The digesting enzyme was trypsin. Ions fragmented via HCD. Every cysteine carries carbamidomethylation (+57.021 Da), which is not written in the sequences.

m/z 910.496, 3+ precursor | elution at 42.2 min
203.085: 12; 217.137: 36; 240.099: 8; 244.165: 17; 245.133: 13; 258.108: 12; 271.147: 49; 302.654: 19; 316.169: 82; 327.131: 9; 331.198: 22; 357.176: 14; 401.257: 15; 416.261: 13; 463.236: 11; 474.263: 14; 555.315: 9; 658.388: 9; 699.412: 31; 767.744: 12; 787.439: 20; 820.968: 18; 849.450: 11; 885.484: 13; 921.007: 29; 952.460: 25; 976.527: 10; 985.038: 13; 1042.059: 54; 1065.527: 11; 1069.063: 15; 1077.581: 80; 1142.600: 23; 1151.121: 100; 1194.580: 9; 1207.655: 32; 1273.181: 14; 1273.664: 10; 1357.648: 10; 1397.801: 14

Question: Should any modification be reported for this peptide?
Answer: No reportable modification.

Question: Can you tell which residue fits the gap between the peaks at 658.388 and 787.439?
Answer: The gap comes to 129.051. The residue that fits is glutamate (E), residue mass 129.043.

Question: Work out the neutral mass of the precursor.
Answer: 2728.466 Da = 3 × (m/z − 1.00728).

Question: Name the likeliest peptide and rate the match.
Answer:
#1 IAMIFANQAEKDILLRDELEQLR (99%)

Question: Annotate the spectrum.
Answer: 203.085 = internal AM | 217.137 = internal MI-CO | 240.099 = internal EQ-H2O | 245.133 = internal MI | 258.108 = internal EQ | 316.169 = b3 | 416.261 = y3 | 463.236 = internal AMIF | 658.388 = y5 | 699.412 = y11^2+ | 787.439 = y6 | 820.968 = y13^2+ | 885.484 = y14^2+ | 921.007 = y15^2+ | 976.527 = y16-NH3^2+ | 985.038 = y16^2+ | 1042.059 = y17^2+ | 1069.063 = y18-NH3^2+ | 1077.581 = y18^2+ | 1142.600 = y19-NH3^2+ | 1151.121 = y19^2+ | 1207.655 = y20^2+ | 1273.181 = y21^2+ | 1397.801 = y11
Another precursor seems to contribute: STSVVVIPDNYQAYEISQFCVSPK, charge 3, m/z 911.11; its peaks: 244.165 = y2 | 331.198 = y3 | 952.460 = y8 | 1194.580 = y10 | 1357.648 = y11